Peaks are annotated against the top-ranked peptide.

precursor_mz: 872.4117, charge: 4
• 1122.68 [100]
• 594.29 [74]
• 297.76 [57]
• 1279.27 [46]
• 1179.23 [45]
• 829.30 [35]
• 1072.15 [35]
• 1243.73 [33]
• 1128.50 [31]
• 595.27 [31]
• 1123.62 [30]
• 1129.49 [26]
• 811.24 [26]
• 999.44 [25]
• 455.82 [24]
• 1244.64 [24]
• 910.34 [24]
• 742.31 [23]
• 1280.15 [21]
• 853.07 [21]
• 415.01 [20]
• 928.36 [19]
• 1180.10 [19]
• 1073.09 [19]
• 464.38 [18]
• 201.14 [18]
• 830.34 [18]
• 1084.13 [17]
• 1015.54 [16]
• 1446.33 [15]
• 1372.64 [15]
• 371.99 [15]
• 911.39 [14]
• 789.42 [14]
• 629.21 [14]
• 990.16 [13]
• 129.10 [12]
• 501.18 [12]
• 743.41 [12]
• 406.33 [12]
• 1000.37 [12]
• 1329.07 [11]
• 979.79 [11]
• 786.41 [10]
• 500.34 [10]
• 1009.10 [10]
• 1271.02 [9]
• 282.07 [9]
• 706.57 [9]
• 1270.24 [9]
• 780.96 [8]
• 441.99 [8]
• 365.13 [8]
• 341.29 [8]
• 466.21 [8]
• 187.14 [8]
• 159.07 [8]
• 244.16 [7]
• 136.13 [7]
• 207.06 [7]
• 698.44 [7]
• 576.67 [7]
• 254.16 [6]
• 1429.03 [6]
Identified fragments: 594.29 y5+ | 297.76 y5++ | 829.30 b7+ | 1128.50 b10+ | 595.27 y5+ isotope | 1129.49 b10+ isotope | 811.24 b7-H2O+ | 999.44 b9+ | 742.31 b6+ | 928.36 b8+ | 830.34 b7+ isotope | 371.99 b3+ or b6++ | 629.21 b5+ | 129.10 y1-H2O+ | 501.18 b4+ | 743.41 b6+ isotope | 1000.37 b9+ isotope | 500.34 b9++ | 1271.02 y23-H2O++ | 341.29 y3+ | 136.13 imm. Y | 207.06 a2+
Sequences that fit:
#1 AYHEQLSVAEITNACFEPANQMVKCDPRHGK (confidence 0.99)
PTMs: none
Theoretical neutral mass: 3485.6279 Da
Share of listed intensity explained: 39%
Order not shown by the fragments: A1-E4, I11-D26, P27-R28, H29-K31

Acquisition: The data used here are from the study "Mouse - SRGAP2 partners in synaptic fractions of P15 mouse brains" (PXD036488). The sample material stems from Mus musculus. Recorded for this sample: strain: Swiss; material: brain synaptic membrane fraction; time: postnatal day 15; extract: co-immunoprecipitation, on-bead tryptic digest. Proteins were cut into peptides with trypsin. Instrument: Orbitrap Fusion (fragmentation by HCD). Expect fragment mass errors of up to 0.5 m/z.